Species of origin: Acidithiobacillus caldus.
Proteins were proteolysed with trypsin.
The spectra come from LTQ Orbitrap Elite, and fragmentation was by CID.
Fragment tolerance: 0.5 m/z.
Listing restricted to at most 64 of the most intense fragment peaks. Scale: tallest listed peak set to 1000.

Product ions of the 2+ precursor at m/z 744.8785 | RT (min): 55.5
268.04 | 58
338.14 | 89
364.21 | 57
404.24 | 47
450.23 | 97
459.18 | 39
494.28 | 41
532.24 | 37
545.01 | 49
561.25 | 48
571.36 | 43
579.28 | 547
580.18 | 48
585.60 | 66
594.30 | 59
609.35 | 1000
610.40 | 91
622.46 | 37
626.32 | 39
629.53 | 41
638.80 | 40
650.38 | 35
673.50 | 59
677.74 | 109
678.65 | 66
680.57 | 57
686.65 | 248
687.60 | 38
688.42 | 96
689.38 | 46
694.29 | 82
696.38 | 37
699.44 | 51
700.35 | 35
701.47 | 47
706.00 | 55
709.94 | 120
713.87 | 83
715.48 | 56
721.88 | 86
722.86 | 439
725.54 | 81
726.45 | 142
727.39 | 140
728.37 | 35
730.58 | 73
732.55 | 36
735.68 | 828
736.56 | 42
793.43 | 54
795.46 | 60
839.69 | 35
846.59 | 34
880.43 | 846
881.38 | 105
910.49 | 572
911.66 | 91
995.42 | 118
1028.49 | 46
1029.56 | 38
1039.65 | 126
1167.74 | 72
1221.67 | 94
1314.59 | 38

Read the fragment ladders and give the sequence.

Precursor neutral mass is 1487.742 Da (m/z 744.8785, charge state 2+).

y ions read from the C-terminal end; the starting point is water plus a proton (19.018):
y ion 450.23: +431.21 = an unassigned stretch
y ion 579.28: +129.05 = E
y ion 694.29: +115.01 = D
y ion 793.43: +99.14 = V
y ion 880.43: +87.00 = S
y ion 995.42: +114.99 = D
y ion 1221.67: +226.25 = tentatively E + P, or L/I + L/I, order unknown
From the final y ion to the whole peptide (MH+): 267.08 = an unassigned stretch

From the N-terminus, the b series, with one proton (1.007) as its origin:
b ion 268.04: +267.03 = an unassigned stretch
b ion 494.28: +226.24 = tentatively E + P, or L/I + L/I, order unknown
b ion 609.35: +115.07 = D
b ion 696.38: +87.03 = S
b ion 795.46: +99.08 = V
b ion 910.49: +115.03 = D
b ion 1039.65: +129.16 = E
b ion 1314.59: +274.94 = tentatively F + K/Q, or K/Q + M(+15.99), order unknown
Final b -> MH+ less water: 156.15 = R

That gives {267.03}{226.24}DSVDE{274.94}R; these steps do not settle the rest.

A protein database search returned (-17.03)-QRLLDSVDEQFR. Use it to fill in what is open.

The gap of 267.03 is (-17.03)-QR, calculated 267.133.
The gap of 226.24 is LL, calculated 226.168.
The gap of 274.94 is QF, calculated 275.127.
Its calculated mass is 1487.737 Da, and the precursor gives 1487.742.

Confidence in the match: 0.99
Labelled peaks:
y3 450.23
y4 579.28
y5 694.29
y6 793.43
y7 880.43
y8 995.42
y10 1221.67
b2 268.04
b4 494.28
b5 609.35
b6 696.38
b7 795.46
b8 910.49
b9 1039.65
b11 1314.59
y4-H2O 561.25
b3-NH3 364.21
p-H2O²⁺ 735.68
y4 isotope 580.18
b5 isotope 610.40
y7 isotope 881.38
b8 isotope 911.66